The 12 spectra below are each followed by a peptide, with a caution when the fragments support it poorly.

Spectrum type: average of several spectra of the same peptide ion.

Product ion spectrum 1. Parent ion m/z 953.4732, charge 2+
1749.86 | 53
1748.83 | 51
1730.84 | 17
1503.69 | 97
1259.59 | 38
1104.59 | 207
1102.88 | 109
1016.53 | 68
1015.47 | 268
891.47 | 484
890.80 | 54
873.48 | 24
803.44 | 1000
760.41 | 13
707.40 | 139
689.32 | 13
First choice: [TMT6plex]-GFESGALPDGVEDEVR 90%
Organism: Zea mays
Fragment annotation: {"y(7)": 803.44, "y(9)": 1015.47, "b(5)": 707.40, "b(7)": 891.47, "b(11)": 1259.59, "b(13)": 1503.69, "b(5)-H2O": 689.32, "b(6)-H2O": 760.41, "b(7)-H2O": 873.48, "y(9) isotope": 1016.53}

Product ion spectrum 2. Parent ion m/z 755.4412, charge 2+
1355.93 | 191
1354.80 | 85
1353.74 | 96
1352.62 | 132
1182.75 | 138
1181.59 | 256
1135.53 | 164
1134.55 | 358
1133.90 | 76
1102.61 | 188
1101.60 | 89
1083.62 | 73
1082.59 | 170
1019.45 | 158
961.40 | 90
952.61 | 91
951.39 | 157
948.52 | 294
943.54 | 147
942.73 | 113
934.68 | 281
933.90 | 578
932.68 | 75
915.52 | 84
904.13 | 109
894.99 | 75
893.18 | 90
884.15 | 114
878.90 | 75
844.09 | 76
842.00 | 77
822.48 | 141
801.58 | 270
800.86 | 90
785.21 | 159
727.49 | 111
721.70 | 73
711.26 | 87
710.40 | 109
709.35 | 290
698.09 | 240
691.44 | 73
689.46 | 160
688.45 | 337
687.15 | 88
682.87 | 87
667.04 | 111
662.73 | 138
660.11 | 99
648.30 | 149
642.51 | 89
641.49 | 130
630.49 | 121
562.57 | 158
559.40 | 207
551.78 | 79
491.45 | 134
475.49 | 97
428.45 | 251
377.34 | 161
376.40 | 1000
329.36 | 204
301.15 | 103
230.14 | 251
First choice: [TMT6plex]-VVMELFADK[TMT6plex] 99%
Fragment annotation: {"y(1)": 376.40, "y(2)": 491.45, "y(3)": 562.57, "y(4)": 709.35, "y(5)": 822.48, "y(6)": 951.39, "y(7)": 1082.59, "y(8)": 1181.59, "b(1)": 329.36, "b(2)": 428.45, "b(3)": 559.40, "b(4)": 688.45, "b(5)": 801.58, "b(6)": 948.52, "b(7)": 1019.45, "b(8)": 1134.55, "y(4)-H2O": 691.44, "a(1)": 301.15, "y(1) isotope": 377.34, "b(4) isotope": 689.46, "y(4) isotope": 710.40, "y(7) isotope": 1083.62, "b(8) isotope": 1135.53, "y(8) isotope": 1182.75}

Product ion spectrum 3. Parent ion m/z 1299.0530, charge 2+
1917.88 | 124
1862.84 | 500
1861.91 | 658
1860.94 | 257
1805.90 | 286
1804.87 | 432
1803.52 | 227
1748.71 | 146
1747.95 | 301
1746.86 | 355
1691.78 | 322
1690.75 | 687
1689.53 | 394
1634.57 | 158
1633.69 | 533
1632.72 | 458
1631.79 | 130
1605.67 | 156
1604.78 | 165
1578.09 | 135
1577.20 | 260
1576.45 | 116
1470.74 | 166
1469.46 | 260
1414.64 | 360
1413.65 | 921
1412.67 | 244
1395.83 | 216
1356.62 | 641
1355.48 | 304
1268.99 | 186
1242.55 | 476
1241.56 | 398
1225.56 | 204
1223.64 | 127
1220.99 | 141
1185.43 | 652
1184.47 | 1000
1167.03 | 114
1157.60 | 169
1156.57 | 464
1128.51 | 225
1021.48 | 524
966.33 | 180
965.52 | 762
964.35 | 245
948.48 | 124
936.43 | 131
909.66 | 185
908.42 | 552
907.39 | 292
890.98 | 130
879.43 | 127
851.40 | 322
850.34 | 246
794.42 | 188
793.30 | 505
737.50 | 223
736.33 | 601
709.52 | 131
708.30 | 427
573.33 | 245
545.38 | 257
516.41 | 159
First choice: [TMT6plex]-DGGGGYGGGGGYGGGGGYGGGGGGYGGGNR 99%
Fragment annotation: {"y(9)": 794.42, "y(10)": 851.40, "y(11)": 908.42, "y(12)": 965.52, "y(13)": 1128.51, "y(15)": 1242.55, "y(17)": 1356.62, "y(18)": 1413.65, "y(20)": 1633.69, "y(21)": 1690.75, "y(23)": 1804.87, "y(24)": 1861.91, "b(4)": 516.41, "b(5)": 573.33, "b(6)": 736.33, "b(7)": 793.30, "b(8)": 850.34, "b(9)": 907.39, "b(10)": 964.35, "b(11)": 1021.48, "b(12)": 1184.47, "b(13)": 1241.56, "b(15)": 1355.48, "b(16)": 1412.67, "b(18)": 1632.72, "b(20)": 1746.86, "b(22)": 1860.94, "b(23)": 1917.88, "y(12)-NH3": 948.48, "y(15)-NH3": 1225.56, "b(13)-H2O": 1223.64, "a(5)": 545.38, "a(9)": 879.43, "a(10)": 936.43, "a(12)": 1156.57, "y(12) isotope": 966.33, "y(18) isotope": 1414.64, "y(20) isotope": 1634.57, "y(21) isotope": 1691.78, "b(20) isotope": 1747.95, "y(23) isotope": 1805.90, "y(24) isotope": 1862.84}

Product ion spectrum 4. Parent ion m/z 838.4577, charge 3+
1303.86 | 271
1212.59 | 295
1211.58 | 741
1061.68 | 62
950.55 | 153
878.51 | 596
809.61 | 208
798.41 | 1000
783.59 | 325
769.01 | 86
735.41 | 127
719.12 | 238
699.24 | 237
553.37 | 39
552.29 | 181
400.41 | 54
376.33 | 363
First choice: [TMT6plex]-GAGHM[Oxidation]VPSTQPQQALELFK[TMT6plex] 90%
Fragment annotation: {"y(1)": 376.33, "y(5)": 878.51, "b(4)": 552.29, "b(5)": 699.24, "b(6)": 798.41, "b(10)": 1211.58, "b(12) 2+": 719.12, "b(14)-H2O 2+": 809.61, "b(4) isotope": 553.37, "b(10) isotope": 1212.59}

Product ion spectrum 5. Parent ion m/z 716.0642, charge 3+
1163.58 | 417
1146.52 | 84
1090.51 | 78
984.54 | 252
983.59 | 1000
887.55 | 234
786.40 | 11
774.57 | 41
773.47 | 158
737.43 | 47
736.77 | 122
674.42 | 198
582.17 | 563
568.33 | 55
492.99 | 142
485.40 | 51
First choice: [TMT6plex]-LMLGENLYPLVEQLER 90%
Fragment annotation: {"y(5)": 674.42, "y(8)": 983.59, "y(9)": 1146.52, "b(6)": 887.55, "b(8)": 1163.58, "b(8) 2+": 582.17, "b(11) 2+": 736.77, "y(6) or b(5)": 773.47, "y(8) isotope": 984.54}

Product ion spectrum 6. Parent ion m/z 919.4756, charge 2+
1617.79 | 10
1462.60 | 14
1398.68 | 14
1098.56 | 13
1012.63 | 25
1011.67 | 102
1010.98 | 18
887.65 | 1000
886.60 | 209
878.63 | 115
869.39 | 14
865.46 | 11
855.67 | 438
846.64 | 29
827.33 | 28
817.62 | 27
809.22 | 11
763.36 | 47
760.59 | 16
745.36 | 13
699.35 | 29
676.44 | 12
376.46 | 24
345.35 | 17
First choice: [TMT6plex]-DM[Oxidation]TM[Oxidation]SPPGPSTVK[TMT6plex] 90%
Fragment annotation: {"y(1)": 376.46, "y(5)": 760.59, "y(6)": 817.62, "y(8)": 1011.67, "b(1)": 345.35, "b(5)": 827.33, "y(8) isotope": 1012.63}

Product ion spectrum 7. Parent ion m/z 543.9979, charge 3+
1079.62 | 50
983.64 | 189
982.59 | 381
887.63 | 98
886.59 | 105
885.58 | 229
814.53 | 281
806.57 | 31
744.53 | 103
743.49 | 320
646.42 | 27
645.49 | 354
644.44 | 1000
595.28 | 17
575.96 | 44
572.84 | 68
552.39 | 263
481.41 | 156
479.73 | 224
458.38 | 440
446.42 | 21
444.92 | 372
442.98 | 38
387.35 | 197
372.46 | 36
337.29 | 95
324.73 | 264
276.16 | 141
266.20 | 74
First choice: [TMT6plex]-IHAPPAAVWAIVR 99%
Fragment annotation: {"y(3)": 387.35, "y(4)": 458.38, "y(5)": 644.44, "y(6)": 743.49, "y(6) 2+": 372.46, "y(7)": 814.53, "y(8)": 885.58, "y(9)": 982.59, "y(10)": 1079.62, "y(11) 2+": 575.96, "b(3) 2+": 276.16, "b(4) 2+": 324.73, "y(5) isotope": 645.49, "y(6) isotope": 744.53, "y(8) isotope": 886.59, "y(9) isotope": 983.64}

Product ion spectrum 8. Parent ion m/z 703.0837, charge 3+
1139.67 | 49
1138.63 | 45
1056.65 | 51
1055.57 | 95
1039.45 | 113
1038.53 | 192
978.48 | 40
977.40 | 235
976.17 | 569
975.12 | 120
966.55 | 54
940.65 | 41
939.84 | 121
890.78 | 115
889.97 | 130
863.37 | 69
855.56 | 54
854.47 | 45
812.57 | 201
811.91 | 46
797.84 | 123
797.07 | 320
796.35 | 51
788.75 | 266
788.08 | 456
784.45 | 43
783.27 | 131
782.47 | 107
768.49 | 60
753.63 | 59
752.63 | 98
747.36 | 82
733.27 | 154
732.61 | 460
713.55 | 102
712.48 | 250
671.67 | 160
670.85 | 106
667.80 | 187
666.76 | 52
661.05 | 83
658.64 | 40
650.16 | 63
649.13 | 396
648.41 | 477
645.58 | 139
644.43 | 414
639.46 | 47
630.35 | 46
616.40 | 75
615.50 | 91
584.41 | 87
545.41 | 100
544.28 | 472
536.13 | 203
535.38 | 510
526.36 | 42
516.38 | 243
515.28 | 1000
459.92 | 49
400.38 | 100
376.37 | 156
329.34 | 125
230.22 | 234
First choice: [TMT6plex]-VADEPAPEK[TMT6plex]PAPAK[TMT6plex] 99%
Fragment annotation: {"y(1)": 376.37, "y(3)": 544.28, "y(4)": 615.50, "y(5)": 712.48, "y(6) 2+": 535.38, "y(8) 2+": 648.41, "y(10) 2+": 732.61, "y(11) 2+": 797.07, "y(12) 2+": 854.47, "y(13) 2+": 889.97, "b(1)": 329.34, "b(2)": 400.38, "b(3)": 515.28, "b(4)": 644.43, "b(6)": 812.57, "b(8)": 1038.53, "b(10) 2+": 747.36, "b(11) 2+": 782.47, "y(8)-H2O 2+": 639.46, "y(11)-H2O 2+": 788.08, "b(3) isotope": 516.38, "y(3) isotope": 545.41, "b(4) isotope": 645.58, "y(5) isotope": 713.55, "b(8) isotope": 1039.45}

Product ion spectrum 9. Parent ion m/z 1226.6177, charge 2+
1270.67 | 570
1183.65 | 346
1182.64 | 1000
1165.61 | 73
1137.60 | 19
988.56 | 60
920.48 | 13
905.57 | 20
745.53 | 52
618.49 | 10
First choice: [TMT6plex]-GVFIVC[Carbamidomethyl]SYDPPGNVNGQRPF 60%
Fragment annotation: {"y(9)": 988.56, "y(11)": 1182.64, "b(5)": 745.53, "b(6)": 905.57, "b(9)": 1270.67, "y(11)-NH3": 1165.61, "b(8)-H2O": 1137.60, "a(4)": 618.49, "y(11) isotope": 1183.65}

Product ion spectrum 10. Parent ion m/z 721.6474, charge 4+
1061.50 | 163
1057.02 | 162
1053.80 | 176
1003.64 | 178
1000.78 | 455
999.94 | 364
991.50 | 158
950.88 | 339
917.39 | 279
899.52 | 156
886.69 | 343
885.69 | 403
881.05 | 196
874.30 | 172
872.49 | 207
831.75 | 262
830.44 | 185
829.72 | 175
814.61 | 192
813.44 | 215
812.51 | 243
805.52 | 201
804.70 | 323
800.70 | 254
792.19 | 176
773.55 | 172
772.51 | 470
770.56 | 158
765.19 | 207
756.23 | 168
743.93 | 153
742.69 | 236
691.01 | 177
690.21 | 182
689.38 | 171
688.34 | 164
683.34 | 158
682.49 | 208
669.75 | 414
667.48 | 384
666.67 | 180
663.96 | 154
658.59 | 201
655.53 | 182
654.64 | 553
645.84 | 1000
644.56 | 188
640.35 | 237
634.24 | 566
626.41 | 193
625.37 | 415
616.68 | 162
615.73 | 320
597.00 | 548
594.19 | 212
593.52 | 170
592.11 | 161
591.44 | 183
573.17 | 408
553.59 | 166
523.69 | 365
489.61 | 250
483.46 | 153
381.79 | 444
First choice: [TMT6plex]-RGGFDVLAVYHPDNEVINSVIIAR 90%
Fragment annotation: {"y(6)": 658.59, "y(7)": 772.51, "y(8)": 885.69, "y(19) 2+": 1061.50, "b(5) 2+": 381.79, "b(8) 2+": 523.69, "b(9) 2+": 573.17, "b(10) 2+": 654.64, "b(15) 2+": 950.88, "b(15) 3+": 634.24, "b(16) 2+": 999.94, "y(7) isotope": 773.55}

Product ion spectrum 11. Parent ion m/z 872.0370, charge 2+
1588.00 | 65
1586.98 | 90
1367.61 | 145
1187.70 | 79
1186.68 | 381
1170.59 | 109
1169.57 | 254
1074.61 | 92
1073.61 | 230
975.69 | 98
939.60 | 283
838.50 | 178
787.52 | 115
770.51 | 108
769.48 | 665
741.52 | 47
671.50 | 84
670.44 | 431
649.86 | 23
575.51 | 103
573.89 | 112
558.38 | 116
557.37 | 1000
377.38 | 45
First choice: [TMT6plex]-VIDLVSTPDVVK[TMT6plex] 90%
Fragment annotation: {"y(8)": 1073.61, "y(9)": 1186.68, "b(3)": 557.37, "b(4)": 670.44, "b(5)": 769.48, "b(9)": 1169.57, "b(11)": 1367.61, "b(6)-H2O": 838.50, "b(7)-H2O": 939.60, "a(5)": 741.52, "b(3) isotope": 558.38, "b(4) isotope": 671.50, "b(5) isotope": 770.51, "y(8) isotope": 1074.61, "b(9) isotope": 1170.59, "y(9) isotope": 1187.70}

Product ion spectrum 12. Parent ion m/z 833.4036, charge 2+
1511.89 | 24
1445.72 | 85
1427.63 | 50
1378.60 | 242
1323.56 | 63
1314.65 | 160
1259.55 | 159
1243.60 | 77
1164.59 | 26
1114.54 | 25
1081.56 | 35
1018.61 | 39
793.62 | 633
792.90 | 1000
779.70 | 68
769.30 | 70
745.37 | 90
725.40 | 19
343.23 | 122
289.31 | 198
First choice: [TMT6plex]-IQNC[Carbamidomethyl]ASNM[Oxidation]VNNR 90%
Fragment annotation: {"y(2)": 289.31, "y(9)": 1081.56, "y(11)": 1323.56, "b(1)": 343.23, "b(4)": 745.37, "b(8)": 1164.59}

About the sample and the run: Taxon: Zea mays. Fragmentation was done with CID. The fragment scans are low resolution (about ±0.5 m/z).